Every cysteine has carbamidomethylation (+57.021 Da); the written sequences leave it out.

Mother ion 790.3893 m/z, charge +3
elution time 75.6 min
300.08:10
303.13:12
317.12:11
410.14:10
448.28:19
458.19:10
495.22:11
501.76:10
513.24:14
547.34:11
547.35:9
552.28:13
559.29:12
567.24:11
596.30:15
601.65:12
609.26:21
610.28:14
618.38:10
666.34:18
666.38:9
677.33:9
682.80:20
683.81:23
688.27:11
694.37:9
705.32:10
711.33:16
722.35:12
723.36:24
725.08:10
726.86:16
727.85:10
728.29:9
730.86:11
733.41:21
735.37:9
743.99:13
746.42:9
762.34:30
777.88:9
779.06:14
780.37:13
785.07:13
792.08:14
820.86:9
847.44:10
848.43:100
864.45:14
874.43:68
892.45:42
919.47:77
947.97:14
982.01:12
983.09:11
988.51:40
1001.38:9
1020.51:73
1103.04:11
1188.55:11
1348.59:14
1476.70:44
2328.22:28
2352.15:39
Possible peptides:
1) FFAENLGILDNNTADDAVTTVK selected as M+1 - medium
2) FFAEDLGILDNNTADDAVTTVK - very low
Another sequence also explains some of the peaks.
Peak assignments for the leading candidate:
- y4, 448.28
- b4, 495.22
- y10-H2O 2+, 501.76
- y5, 547.34
- b5, 609.26
- y6, 618.38
- b6-NH3, 705.32
- b6, 722.35
- b6 isotope, 723.36
- y7, 733.41
- b7-NH3, 762.34
- y8, 848.43
- a8, 864.45
- b8-H2O, 874.43
- b8, 892.45
- y9, 919.47
- b9-NH3, 988.51
- y10, 1020.51
- y14, 1476.70

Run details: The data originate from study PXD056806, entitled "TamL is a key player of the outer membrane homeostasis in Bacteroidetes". Origin (species): Flavobacterium johnsoniae. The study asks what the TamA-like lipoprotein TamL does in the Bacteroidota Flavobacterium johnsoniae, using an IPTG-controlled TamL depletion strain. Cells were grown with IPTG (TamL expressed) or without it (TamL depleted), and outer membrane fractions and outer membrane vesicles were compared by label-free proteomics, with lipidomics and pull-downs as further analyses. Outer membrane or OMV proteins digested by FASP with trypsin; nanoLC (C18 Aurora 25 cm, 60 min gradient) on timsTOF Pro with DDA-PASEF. Sample conditions: medium: CYE medium. Digestion was done with trypsin. Data were collected on timsTOF Pro.